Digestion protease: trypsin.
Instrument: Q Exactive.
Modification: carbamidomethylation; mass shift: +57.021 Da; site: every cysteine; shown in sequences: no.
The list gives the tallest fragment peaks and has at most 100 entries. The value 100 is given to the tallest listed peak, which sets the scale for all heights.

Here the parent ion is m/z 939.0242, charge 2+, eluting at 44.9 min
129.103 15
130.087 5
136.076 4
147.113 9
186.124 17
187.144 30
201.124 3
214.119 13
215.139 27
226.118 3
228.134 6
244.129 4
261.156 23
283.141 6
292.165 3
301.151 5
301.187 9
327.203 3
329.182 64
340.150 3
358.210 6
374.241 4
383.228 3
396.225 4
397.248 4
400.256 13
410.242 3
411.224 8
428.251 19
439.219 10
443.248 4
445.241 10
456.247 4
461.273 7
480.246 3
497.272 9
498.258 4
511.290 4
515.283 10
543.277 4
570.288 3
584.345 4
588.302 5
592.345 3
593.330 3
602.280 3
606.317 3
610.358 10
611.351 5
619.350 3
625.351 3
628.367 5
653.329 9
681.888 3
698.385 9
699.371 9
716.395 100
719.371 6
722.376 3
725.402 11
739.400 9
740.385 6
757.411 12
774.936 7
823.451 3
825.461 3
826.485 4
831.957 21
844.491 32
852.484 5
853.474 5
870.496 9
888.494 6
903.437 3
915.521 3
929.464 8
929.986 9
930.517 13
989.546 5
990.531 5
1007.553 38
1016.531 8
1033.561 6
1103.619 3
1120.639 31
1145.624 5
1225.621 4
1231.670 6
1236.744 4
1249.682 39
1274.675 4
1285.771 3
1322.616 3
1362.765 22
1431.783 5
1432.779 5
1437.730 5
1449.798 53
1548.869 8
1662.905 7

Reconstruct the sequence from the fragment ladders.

For precursor m/z 939.0242 and charge 2+: neutral mass 1876.034 Da.

Reading the y ions from the C-terminus, with water plus a proton (19.018) as the start:
y1 147.113: +128.095 = K
y2 261.156: +114.043 = N
y3 374.241: +113.085 = L/I
y4 461.273: +87.032 = S
y ion 716.395: +255.122 = residues left unassigned
y ion 844.491: +128.096 = K
y ion 1007.553: +163.062 = Y
y ion 1120.639: +113.086 = L/I
y ion 1249.682: +129.043 = E
y ion 1362.765: +113.083 = L/I
y ion 1449.798: +87.033 = S
y ion 1548.869: +99.071 = V
y ion 1662.905: +114.036 = N
Interval from the last y ion to the full peptide (MH+): 214.14 = a gap that could be L/I + T

From the N-terminus, the b series, with one proton (1.007) as its origin:
b2 215.139: +214.132 = a gap that could be L/I + T
b3 329.182: +114.043 = N
b4 428.251: +99.069 = V
b5 515.283: +87.032 = S
b6 628.367: +113.084 = L/I
b7 757.411: +129.044 = E
b8 870.496: +113.085 = L/I
b9 1033.561: +163.065 = Y

That gives [gap 214.132]NVSLELYK[gap 255.122]SLNK; these steps do not settle the rest. L = Leu or Ile.

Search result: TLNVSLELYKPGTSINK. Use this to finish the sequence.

TL accounts for the 214.132 gap (calc. 214.132).
PGT accounts for the 255.122 gap (calc. 255.122).
Whole peptide: calculated 1876.031 Da, measured 1876.034.

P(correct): 99%
What each peak is: 129.103 [y1-H2O], 130.087 [y1-NH3], 136.076 [imm. Y], 147.113 [y1], 186.124 [int. NV-CO], 187.144 [a2], 201.124 [int. SL], 214.119 [int. NV], 215.139 [b2], 228.134 [int. LN], 244.129 [y2-NH3], 261.156 [y2], 283.141 [int. NVS-H2O], 292.165 [int. YK], 301.151 [int. NVS], 301.187 [a3], 327.203 [int. LNV], 329.182 [b3], 374.241 [y3], 400.256 [a4], 410.242 [b4-H2O], 411.224 [b4-NH3], 428.251 [b4], 443.248 [int. SLEL], 456.247 [int. PGTSI], 461.273 [y4], 497.272 [b5-H2O], 498.258 [b5-NH3], 515.283 [b5], 570.288 [int. PGTSIN], 610.358 [b6-H2O], 611.351 [b6-H2O 13C], 628.367 [b6], 681.888 [y12^2], 698.385 [y7-H2O], 699.371 [y7-NH3], 716.395 [y7], 725.402 [y13^2], 739.400 [b7-H2O], 740.385 [b7-NH3], 757.411 [b7], 774.936 [y14^2], 823.451 [y15-NH3^2], 826.485 [y8-H2O], 831.957 [y15^2], 844.491 [y8], 852.484 [b8-H2O], 853.474 [b8-NH3], 870.496 [b8], 888.494 [y16^2], 930.517 [precursor-NH3^2], 989.546 [y9-H2O], 990.531 [y9-NH3], 1007.553 [y9], 1016.531 [b9-NH3], 1033.561 [b9], 1103.619 [y10-NH3], 1120.639 [y10], 1231.670 [y11-H2O], 1249.682 [y11], 1362.765 [y12], 1431.783 [y13-H2O], 1432.779 [y13-NH3], 1449.798 [y13], 1548.869 [y14], 1662.905 [y15]